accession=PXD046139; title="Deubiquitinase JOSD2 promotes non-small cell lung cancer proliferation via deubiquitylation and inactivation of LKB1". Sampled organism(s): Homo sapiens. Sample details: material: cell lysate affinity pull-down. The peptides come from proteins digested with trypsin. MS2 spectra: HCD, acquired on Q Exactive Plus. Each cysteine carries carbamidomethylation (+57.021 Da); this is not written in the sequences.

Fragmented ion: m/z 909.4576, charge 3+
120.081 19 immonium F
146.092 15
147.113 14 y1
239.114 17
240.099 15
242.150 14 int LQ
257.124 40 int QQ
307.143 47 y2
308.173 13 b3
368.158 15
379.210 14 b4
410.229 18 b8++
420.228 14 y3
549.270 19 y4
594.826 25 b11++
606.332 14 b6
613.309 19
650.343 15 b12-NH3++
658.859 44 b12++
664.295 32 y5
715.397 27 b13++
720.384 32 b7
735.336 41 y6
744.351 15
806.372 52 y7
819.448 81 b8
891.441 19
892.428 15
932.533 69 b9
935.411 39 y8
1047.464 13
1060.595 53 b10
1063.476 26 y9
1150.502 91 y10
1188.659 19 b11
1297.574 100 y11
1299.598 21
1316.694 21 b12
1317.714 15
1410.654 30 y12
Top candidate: AVHALNNVLQQQLFSQEAADEICK
Estimated confidence: high
Alternative assignments: none
Elemental formula: C117H188N34O39S | Theoretical neutral mass: 2725.3494 Da | Intensity explained: 85% | From protein: Josephin-2 (JOSD2, Q8TAC2) | Protein's organism: Homo sapiens | Precursor neutral mass: 2725.351 Da | Specificity: one end was not made by the enzyme | Order taken from the database: A1-H3, L5-N6